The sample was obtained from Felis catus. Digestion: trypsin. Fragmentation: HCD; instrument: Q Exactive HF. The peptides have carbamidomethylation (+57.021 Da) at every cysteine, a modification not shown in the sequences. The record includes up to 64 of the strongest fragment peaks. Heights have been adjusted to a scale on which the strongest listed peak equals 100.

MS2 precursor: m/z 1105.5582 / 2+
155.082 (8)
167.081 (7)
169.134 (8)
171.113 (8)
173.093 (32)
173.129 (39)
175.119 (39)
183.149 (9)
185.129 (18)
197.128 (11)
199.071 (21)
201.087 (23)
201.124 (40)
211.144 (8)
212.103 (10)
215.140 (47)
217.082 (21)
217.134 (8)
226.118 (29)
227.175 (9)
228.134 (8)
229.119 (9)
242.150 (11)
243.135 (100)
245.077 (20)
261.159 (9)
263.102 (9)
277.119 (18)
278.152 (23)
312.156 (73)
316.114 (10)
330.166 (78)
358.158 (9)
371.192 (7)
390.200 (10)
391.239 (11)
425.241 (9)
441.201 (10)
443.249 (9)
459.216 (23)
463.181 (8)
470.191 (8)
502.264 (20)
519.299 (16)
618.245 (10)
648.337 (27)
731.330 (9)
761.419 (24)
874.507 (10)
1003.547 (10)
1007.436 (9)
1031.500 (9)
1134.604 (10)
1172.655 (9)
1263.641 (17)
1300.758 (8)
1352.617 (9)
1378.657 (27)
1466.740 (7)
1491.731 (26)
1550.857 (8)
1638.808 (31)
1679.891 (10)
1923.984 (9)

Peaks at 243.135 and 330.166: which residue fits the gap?
A difference of 87.031 is observed; it matches serine (S), residue mass 87.032.

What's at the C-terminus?
K (lysine).

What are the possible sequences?
IESLEFLDEMELLEQLMK (confident)

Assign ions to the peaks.
173.129 int. SL-CO
199.071 int. ES-H2O
201.124 int. SL
215.140 a2
217.082 int. ES
227.175 int. LL
229.119 int. LD
242.150 int. QL
243.135 b2
245.077 int. DE
261.159 int. FL
277.119 int. EF
278.152 y2
312.156 b3-H2O
330.166 b3
358.158 int. LDE
371.192 int. LEQ
390.200 int. LEF
391.239 y3
425.241 b4-H2O
443.249 b4
502.264 y4-NH3
519.299 y4
648.337 y5
761.419 y6
874.507 y7
1003.547 y8
1134.604 y9
1263.641 y10
1378.657 y11
1491.731 y12
1638.808 y13

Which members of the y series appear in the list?
y2, y3, y4, y5, y6, y7, y8, y9, y10, y11, y12 and y13.

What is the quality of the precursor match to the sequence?
+5.4 ppm, based on a calculated m/z of 1105.5522.

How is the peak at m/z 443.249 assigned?
m/z 443.249: b4, the first 4 residues (IESL), charge 1+.